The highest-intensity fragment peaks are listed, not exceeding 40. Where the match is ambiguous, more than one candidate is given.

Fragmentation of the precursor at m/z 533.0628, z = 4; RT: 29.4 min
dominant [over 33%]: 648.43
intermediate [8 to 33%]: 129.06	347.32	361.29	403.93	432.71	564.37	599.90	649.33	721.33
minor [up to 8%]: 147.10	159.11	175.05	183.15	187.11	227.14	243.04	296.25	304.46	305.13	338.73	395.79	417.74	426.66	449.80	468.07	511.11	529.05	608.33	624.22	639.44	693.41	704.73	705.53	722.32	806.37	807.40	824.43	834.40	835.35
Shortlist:
- KRPEPILPATQIRPSGVGGR [high, 90%]
Elemental formula: C93H161N31O26; Monoisotopic mass: 2128.2229 Da; Precursor error: -0.4 ppm; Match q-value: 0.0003; Source protein: Symplekin (sympk, Q7ZYV9); Protein's organism: Xenopus laevis; Order taken from the database: K1-P5, T10-Q11, I12-G19
What each peak is: 175.05 is y1; 361.29 is b6^2; 417.74 is b7^2; 432.71 is y13^3; 449.80 is y9^2; 564.37 is y11^2; 599.90 is y12^2; 608.33 is b5; 648.43 is y13^2; 704.73 is y14^2; 721.33 is b6; 834.40 is b7; 835.35 is b7 isotope

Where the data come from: Sample organism: Xenopus laevis. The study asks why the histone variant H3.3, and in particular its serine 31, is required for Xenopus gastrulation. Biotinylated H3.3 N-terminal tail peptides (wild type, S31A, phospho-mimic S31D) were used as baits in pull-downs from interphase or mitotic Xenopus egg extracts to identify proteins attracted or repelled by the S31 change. Conditions of this sample: material: egg extract; extract: biotinylated H3.3 N-terminal tail peptide pull-down, streptavidin beads. Protein cleavage by trypsin. Run on Orbitrap Fusion, fragmented with HCD. The fragment scans are low resolution (about ±0.5 m/z).